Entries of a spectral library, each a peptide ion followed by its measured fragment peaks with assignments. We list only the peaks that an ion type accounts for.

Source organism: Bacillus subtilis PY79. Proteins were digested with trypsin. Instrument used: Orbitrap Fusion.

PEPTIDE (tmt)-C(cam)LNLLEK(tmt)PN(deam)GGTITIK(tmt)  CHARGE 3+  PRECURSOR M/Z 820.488
230.171 = 100 cleaved tag,
362.208 = 10 a1,
376.277 = 39 y1,
390.203 = 20 b1,
489.362 = 10 y2,
503.288 = 8 b2,
590.410 = 18 y3,
617.330 = 31 b3,
702.420 = 6 a4,
703.495 = 4 y4,
730.415 = 24 b4,
843.502 = 18 b5,
918.586 = 35 y7,
972.541 = 26 b6,
1033.612 = 8 y8,
1130.664 = 25 y9,
1301.808 = 11 a7,
1329.801 = 27 b7,
1487.928 = 7 y10,
1541.877 = 46 b9,
1616.966 = 5 y11,
1756.969 = 7 b12
Estimated probability: 99%

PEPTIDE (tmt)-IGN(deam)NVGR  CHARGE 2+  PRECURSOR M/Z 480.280
112.087 = 7 immonium R-NH3,
175.119 = 41 y1,
230.171 = 100 cleaved tag,
315.260 = 14 a1,
331.210 = 5 y3,
343.255 = 16 b1,
400.277 = 12 b2,
428.227 = 18 y4-NH3,
445.254 = 92 y4,
487.309 = 5 a3,
515.305 = 60 b3,
560.282 = 5 y5,
617.303 = 17 y6,
629.348 = 63 b4,
700.426 = 8 a5,
728.414 = 6 b5
Estimated probability: 99%